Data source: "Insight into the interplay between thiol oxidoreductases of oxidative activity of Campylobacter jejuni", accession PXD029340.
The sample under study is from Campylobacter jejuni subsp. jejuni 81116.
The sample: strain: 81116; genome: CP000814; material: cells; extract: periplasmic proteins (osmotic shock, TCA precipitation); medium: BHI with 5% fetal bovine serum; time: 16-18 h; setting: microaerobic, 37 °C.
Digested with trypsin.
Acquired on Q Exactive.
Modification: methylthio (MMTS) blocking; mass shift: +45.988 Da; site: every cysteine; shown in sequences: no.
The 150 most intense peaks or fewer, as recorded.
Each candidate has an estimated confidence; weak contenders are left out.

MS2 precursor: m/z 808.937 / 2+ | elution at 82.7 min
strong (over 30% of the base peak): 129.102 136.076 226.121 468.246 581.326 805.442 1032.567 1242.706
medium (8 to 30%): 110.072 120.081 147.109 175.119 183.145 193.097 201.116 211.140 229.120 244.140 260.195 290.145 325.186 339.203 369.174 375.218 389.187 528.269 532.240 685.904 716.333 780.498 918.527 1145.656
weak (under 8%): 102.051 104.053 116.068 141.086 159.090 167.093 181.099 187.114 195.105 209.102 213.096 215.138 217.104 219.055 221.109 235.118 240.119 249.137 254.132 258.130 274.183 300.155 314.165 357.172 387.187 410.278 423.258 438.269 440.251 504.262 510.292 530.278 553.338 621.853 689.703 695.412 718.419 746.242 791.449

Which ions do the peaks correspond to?
175.119 (y(1) +R), 805.442 (y(7)), 918.527 (y(8) +I), 1032.567 (y(9) +N), 1145.656 (y(10) +L), 1242.706 (y(11) +P), 621.853 (y(11)++), 685.904 (y(12)++ +K), 325.186 (int PLN), 438.269 (int PLNI), 104.053 (M immonium)

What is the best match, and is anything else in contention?
MDKPLNISTIETVR (prob. 0.99)